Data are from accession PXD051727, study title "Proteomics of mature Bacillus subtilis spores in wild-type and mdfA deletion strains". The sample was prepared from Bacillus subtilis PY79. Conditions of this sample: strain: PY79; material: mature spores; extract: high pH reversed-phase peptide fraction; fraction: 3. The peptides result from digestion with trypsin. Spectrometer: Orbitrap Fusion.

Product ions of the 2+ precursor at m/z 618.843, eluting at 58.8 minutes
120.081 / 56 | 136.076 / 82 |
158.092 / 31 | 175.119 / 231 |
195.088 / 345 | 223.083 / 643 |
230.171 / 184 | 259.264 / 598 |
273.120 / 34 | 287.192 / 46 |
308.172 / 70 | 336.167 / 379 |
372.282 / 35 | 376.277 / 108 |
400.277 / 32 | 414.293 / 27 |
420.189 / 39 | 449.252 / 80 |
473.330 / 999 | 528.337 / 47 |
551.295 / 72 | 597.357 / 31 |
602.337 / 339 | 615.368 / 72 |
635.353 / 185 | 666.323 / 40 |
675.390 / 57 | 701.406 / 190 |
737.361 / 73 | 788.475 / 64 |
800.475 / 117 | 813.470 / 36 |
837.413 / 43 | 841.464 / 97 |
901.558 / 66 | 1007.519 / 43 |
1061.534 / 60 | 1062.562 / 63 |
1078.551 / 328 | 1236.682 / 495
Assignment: [+229.1629]-GISDVVFDR [0.99]
Mods: a TMT 6/10/11-plex tag on the N-terminus; Molecular formula: C52[13C]4H90N13[15N]O17; Explained intensity: 32%; Bonds covered: 6 of 8; Species: Bacillus subtilis; Neutral mass: 1235.671 Da; Order taken from the database: S3-D4, F7-D8
Peak annotations:
precursor+ 1236.682
b4+ 602.337
y1+ 175.119
b5+ 701.406
y5+ 635.353
whole tag 230.171
b6+ 800.475
b8+ 1062.562
immonium F 120.081
b1+ 287.192
y7+ 837.413
y3-NH3+ 420.189
a2+ 372.282
y2-NH3+ 273.120
b2+ 400.277
y1-NH3+ 158.092